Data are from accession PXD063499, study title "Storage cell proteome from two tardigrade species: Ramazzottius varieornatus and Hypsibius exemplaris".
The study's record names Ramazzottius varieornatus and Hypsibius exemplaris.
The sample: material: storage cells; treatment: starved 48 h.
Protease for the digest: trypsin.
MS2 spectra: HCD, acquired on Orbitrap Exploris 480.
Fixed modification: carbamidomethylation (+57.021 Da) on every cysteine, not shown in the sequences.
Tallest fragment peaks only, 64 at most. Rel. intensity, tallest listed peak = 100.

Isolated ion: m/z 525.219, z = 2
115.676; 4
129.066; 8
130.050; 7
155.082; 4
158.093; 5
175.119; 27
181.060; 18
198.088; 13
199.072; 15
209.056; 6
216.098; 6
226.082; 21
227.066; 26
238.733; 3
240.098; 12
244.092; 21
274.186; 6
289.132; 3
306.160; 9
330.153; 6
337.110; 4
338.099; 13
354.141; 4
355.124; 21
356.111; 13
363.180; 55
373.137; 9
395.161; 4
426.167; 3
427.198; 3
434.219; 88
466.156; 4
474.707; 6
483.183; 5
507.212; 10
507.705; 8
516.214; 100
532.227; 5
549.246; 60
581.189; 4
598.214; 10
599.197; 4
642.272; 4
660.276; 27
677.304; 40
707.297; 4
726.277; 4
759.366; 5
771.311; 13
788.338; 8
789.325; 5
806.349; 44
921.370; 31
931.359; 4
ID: QDEQDAGMR
Estimated confidence: 0.99
Molecular formula: C39H64N14O18S; Theoretical neutral mass: 1048.4244 Da; Bonds covered: 8 of 8; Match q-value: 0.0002; Protein match: Cytosolic-abundant heat soluble protein 3 (CAHS3, J7M3T1); Location: 172-180; Taxon: Ramazzottius varieornatus; Observed mass: 1048.423 Da
Fragment ions:
internal-AG: 129.07
y1-NH3+: 158.09
y1+: 175.12
a2+: 216.10
b2-H2O+: 226.08
b2-NH3+: 227.07
b2+: 244.09
y2-NH3+: 289.13
y2+: 306.16
y6-H2O++: 330.15
b3-H2O+: 355.12
b3-NH3+: 356.11
y3+: 363.18
b3+: 373.14
y7-NH3++: 395.16
y4+: 434.22
b4-H2O+: 483.18
prec-H2O++: 516.21
y5+: 549.25
b5-H2O+: 598.21
b5-NH3+: 599.20
y6-NH3+: 660.28
y6+: 677.30
b7-H2O+: 726.28
y7-H2O+: 788.34
y7-NH3+: 789.33
y7+: 806.35
y8+: 921.37